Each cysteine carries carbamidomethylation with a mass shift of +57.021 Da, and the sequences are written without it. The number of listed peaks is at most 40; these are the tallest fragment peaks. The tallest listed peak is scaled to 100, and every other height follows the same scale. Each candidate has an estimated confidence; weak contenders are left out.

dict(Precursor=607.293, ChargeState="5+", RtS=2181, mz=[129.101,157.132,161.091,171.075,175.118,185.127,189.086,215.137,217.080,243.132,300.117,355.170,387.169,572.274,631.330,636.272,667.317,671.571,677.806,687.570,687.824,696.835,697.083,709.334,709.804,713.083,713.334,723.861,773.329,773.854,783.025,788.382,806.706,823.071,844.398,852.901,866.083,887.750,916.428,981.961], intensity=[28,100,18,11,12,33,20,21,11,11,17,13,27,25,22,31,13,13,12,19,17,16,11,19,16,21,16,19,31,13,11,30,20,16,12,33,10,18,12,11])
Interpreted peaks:
- 157.132: a2
- 175.118: y1
- 185.127: b2
- 355.170: y6-CH4SO^2
- 387.169: y6^2
- 572.274: y5-CH4SO
- 636.272: y5
- 677.806: y12-CH4SO^2
- 709.334: y6-CH4SO
- 709.804: y12^2
- 773.329: y6
- 773.854: y13^2
- 783.025: y20^3
- 806.706: y21^3
- 844.398: y22^3
- 916.428: y24^3
Best hit: ALTSELANARDESKKTANDMIHAENM(ox)R
How sure: 0.90
Chemical formula: C122H206N40O46S2
Calculated mass: 3031.4451 Da
Intensity explained: 48%
Bond coverage: 10 of 26
Protein match: Moesin (MSN, P26038)
Position in protein: 524-550
Protein's organism: Homo sapiens
Residues the ladder does not order: A1-L2, S4-E5, N8-K14, T16-I21, A23-M26

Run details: Sample origin: Homo sapiens. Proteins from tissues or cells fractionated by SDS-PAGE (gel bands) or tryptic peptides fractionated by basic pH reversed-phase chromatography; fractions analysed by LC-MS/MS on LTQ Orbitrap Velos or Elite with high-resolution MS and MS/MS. Recorded for this sample: clinical group: histologically normal; time: fetal; material: heart; extract: basic reversed-phase peptide fractionation; method: basic reversed-phase fractionation, LTQ Orbitrap Elite; fraction: 19. Peptides were generated by digestion with trypsin. Dissociation method: HCD.